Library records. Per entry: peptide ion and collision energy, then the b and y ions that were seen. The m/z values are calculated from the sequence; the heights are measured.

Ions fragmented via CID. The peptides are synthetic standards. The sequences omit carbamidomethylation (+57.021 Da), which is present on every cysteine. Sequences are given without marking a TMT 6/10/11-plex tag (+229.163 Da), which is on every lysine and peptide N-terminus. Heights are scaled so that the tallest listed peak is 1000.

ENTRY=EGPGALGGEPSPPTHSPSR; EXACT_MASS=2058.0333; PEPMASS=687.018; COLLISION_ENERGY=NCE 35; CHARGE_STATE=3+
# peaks
262.15;10 y2, 292.15;30 y5++, 342.67;30 y6++,
359.21;160 b1, 391.20;70 y7++, 416.23;50 b2,
439.73;1000 y8++, 446.24;170 y4, 483.24;70 y9++,
513.29;50 b3, 531.77;780 y10++, 570.31;80 b4,
583.29;80 y5, 596.29;50 y11++, 624.80;100 y12++,
641.35;450 b5, 653.31;180 y13++, 709.85;40 y14++,
745.37;20 y15++, 754.43;310 b6, 773.88;30 y16++,
781.40;170 y7, 807.41;160 b15++, 811.45;170 b7,
822.41;20 y17++, 850.92;230 y18++, 868.47;170 b8,
878.45;310 y8, 899.45;20 b17++, 942.97;120 b18++,
965.48;100 y9, 997.52;880 b9, 1062.53;500 y10,
1181.60;150 b11, 1191.58;10 y11, 1248.60;10 y12,
1305.62;20 y13
//

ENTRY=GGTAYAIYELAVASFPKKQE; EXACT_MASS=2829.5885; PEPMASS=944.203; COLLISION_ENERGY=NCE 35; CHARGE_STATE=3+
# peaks
276.12;11 y2, 317.19;11 y3++, 344.21;57 b2,
445.26;34 b3, 495.82;23 y4++, 516.30;80 b4,
544.35;356 y5++, 617.88;161 y6++, 633.38;195 y3,
661.40;333 y7++, 679.36;230 b5, 696.92;276 y8++,
746.45;207 y9++, 750.40;540 b6, 781.97;184 y10++,
838.51;333 y11++, 863.48;1000 b7, 903.03;126 y12++,
984.56;115 y13++, 990.63;57 y4, 1026.55;184 b8,
1041.11;34 y14++, 1076.62;172 y15++, 1087.69;988 y5,
1099.62;80 b17++, 1155.59;425 b9, 1158.16;115 y16++,
1193.67;23 y17++, 1234.76;287 y6, 1244.20;34 y18++,
1268.67;172 b10, 1272.71;23 y19++, 1278.25;34 b18++,
1321.79;494 y7, 1339.71;149 b11, 1342.27;23 b19++,
1392.83;460 y8, 1438.78;80 b12, 1491.89;138 y9,
1509.82;46 b13, 1562.93;80 y10, 1596.85;34 b14,
1676.01;23 y11
//

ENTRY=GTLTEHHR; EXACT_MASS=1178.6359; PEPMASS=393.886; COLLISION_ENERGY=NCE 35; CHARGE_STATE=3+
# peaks
175.12;500 y1, 225.12;1000 y3++, 312.18;500 y2,
449.24;1000 y3, 503.27;1000 b7++
//